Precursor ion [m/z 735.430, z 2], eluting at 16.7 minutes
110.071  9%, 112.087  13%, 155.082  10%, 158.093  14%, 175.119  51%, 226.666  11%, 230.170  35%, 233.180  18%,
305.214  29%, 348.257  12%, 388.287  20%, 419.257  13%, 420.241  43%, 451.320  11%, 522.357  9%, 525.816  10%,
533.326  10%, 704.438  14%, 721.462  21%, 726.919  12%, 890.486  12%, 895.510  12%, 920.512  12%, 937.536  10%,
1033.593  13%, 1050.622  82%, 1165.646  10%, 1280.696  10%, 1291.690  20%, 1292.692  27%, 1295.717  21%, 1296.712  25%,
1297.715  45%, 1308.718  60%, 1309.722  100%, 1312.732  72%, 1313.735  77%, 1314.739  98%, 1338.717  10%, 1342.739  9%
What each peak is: imm. R-17 112.087 | y1-17 158.093 | y1 175.119 | cleaved tag 305.214 | b1 420.241 | y6(2+) 525.816 | b2 533.326 | y3-17 704.438 | y3 721.462 | prec-17(2+) 726.919 | y5-17 920.512 | y5 937.536 | y6-17 1033.593 | y6 1050.622
Putative IDs:
* (tmtpro)-DISENK(tmtpro)R (prob. 0.90)
* (tmtpro)-DLSENK(tmtpro)R (prob. 0.05)
These differ only by I and L, which have the same mass.
Theoretical neutral mass: 1468.8495 Da | Matched intensity: 31% | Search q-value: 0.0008 | Order not fixed by the main ion series: S3-E4, N5-K6

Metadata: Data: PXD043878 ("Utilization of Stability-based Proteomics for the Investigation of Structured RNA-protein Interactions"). The sample under study is from Homo sapiens. Recorded for this sample: strain: LNCaP; material: nuclear lysate. Cleavage enzyme: trypsin. Spectra from Orbitrap Exploris 480, fragmentation method HCD.